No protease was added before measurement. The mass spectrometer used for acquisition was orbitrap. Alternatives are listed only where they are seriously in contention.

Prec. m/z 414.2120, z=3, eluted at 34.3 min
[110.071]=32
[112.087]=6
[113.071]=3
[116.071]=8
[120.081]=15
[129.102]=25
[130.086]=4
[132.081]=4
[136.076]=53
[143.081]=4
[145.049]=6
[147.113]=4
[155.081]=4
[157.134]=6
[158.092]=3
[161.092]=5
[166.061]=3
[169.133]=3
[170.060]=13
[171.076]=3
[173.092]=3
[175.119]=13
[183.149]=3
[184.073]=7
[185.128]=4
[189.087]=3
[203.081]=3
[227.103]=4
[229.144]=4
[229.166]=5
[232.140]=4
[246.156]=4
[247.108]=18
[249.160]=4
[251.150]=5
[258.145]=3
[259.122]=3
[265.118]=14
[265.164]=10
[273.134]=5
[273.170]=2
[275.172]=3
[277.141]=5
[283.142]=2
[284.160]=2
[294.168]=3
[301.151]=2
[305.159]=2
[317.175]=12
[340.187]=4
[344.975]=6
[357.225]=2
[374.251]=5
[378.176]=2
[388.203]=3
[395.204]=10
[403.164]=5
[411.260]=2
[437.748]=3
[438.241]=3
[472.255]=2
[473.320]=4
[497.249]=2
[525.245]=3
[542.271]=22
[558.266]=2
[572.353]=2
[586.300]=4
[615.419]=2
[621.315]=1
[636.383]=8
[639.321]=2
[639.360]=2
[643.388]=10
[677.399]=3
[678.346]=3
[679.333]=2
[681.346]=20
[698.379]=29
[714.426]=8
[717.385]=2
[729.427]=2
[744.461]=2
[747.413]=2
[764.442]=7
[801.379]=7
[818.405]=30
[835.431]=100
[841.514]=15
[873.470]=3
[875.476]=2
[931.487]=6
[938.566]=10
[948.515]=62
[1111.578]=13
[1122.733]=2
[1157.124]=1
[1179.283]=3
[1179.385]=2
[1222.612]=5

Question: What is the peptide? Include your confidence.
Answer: EYLHRFYGR, 99%

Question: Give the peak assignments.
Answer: 110.071 imm H, 112.087 imm R-NH3, 120.081 imm F, 136.076 imm Y, 158.092 y1-NH3, 175.119 y1, 232.140 y2, 251.150 internal-LH, 265.118 a2, 294.168 internal-HR, 378.176 y3-NH3, 395.204 y3, 525.245 b4-H2O, 542.271 y4, 681.346 b5-H2O, 698.379 y5, 818.405 y6-NH3, 835.431 y6, 931.487 y7-NH3, 948.515 y7, 1111.578 y8

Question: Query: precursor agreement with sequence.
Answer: With a calculated m/z of 414.2122, the error comes to -0.6 ppm.

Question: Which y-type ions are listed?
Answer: y1, y2, y3, y4, y5, y6, y7 and y8.

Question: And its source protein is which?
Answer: Ras GTPase-activating protein-binding protein 2 (G3BP2, Q9UN86), residues 28 to 36.